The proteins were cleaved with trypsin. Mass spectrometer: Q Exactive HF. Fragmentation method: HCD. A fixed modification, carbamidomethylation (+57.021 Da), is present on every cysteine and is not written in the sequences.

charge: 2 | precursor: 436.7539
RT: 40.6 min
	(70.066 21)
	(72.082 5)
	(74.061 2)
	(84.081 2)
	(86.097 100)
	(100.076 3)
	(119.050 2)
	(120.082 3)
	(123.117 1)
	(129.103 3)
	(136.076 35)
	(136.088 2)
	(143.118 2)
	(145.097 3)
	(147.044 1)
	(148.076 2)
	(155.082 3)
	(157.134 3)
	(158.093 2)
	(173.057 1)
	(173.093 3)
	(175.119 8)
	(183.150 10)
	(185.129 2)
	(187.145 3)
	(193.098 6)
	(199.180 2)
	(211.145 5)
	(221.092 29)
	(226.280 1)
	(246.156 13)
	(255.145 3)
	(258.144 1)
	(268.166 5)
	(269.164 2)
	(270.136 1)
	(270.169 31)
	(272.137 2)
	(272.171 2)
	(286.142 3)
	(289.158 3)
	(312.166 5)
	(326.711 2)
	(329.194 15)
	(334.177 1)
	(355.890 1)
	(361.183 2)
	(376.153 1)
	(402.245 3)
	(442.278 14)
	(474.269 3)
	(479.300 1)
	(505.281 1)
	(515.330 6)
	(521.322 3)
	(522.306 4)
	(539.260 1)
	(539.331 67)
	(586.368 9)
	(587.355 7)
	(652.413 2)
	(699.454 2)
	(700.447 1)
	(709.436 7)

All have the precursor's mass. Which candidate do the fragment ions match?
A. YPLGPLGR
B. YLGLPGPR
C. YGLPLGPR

Chosen: C (YGLPLGPR).

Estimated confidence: firm, 99%
Fragment annotation: 175.119 (y(1)); 272.171 (y(2)); 329.194 (y(3)); 442.278 (y(4)); 539.331 (y(5)); 270.169 (y(5)^2+); 652.413 (y(6)); 326.711 (y(6)^2+); 709.436 (y(7)); 221.092 (b(2)); 334.177 (b(3)); 158.093 (y(1)-NH3); 255.145 (y(2)-NH3); 312.166 (y(3)-NH3); 522.306 (y(5)-NH3); 193.098 (a(2)); 155.082 (internal GP); 183.150 (internal LP-CO); 211.145 (internal LP); 268.166 (internal GLP); 70.066 (P immonium); 86.097 (L/I immonium); 136.076 (Y immonium)